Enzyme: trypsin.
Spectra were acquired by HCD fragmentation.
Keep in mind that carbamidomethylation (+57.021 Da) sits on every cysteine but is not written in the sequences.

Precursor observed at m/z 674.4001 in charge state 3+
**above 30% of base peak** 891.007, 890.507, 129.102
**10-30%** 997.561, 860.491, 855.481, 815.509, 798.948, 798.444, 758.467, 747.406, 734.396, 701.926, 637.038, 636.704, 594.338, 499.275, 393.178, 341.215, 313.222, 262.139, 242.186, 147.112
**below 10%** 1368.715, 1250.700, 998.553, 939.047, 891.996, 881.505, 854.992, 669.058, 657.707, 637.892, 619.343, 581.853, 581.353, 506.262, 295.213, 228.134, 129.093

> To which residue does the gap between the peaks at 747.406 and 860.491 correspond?
The two peaks differ by 113.085; this matches leucine or isoleucine (L/I), residue mass 113.084.

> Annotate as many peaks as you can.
[(129.102, "y1-H2O"), (147.112, "y1"), (242.186, "b2"), (262.139, "y2"), (295.213, "b3-H2O"), (313.222, "b3"), (393.178, "y3"), (499.275, "y8^2+"), (506.262, "y4"), (581.353, "b10^2+"), (581.853, "b10^2+ isotope"), (619.343, "y5"), (636.704, "y16^3+"), (637.038, "y16^3+ isotope"), (637.892, "b11^2+"), (701.926, "b12^2+"), (734.396, "y12^2+"), (747.406, "y6"), (758.467, "b13^2+"), (798.444, "y13^2+"), (798.948, "y13^2+ isotope"), (854.992, "y14^2+"), (860.491, "y7"), (881.505, "y15-H2O^2+"), (890.507, "y15^2+"), (891.007, "y15^2+ isotope"), (997.561, "y8"), (1368.715, "y11")]

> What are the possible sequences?
LKALKVEIEHLQLLMDK
ID confidence: confident, 99%
Lower-ranked matches: nothing close